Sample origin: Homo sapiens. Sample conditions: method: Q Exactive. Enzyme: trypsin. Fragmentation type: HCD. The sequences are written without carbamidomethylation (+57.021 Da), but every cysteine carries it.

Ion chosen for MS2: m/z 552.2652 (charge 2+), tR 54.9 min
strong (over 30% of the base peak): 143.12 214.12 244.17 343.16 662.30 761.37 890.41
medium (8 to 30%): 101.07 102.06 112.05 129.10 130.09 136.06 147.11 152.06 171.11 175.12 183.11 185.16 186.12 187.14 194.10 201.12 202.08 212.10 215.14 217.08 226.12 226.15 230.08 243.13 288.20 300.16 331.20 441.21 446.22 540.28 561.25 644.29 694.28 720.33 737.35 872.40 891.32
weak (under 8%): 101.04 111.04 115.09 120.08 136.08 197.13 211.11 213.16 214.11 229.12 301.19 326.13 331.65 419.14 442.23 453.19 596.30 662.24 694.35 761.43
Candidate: (+43.01)-GLEVTDDSPK
ID confidence: 99%
Not ruled out: none in contention
Molecular formula: C45H74N12O20
Monoisotopic mass: 1102.5142 Da
Bonds covered: 9 of 9
Protein: Alanine--tRNA ligase, cytoplasmic (AARS1, P49588)
Residues: 477-486
Taxon: Homo sapiens
Residues whose order the peaks leave open: none
Annotation:
101.04 → b(1)
102.06 → immonium E
129.10 → y(1)-18
130.09 → y(1)-17
147.11 → y(1)
183.11 → internal VT-18
186.12 → a(2)
201.12 → internal VT
211.11 → internal EV-18
214.12 → b(2)
215.14 → internal LE-28
217.08 → internal TD
226.15 → y(2)-18
229.12 → internal EV
243.13 → internal LE
244.17 → y(2)
331.20 → y(3)
331.65 → y(6)(2+)
343.16 → b(3)
419.14 → internal TDDS
442.23 → b(4)
446.22 → y(4)
561.25 → y(5)
644.29 → y(6)-18
662.30 → y(6)
761.37 → y(7)
872.40 → y(8)-18
890.41 → y(8)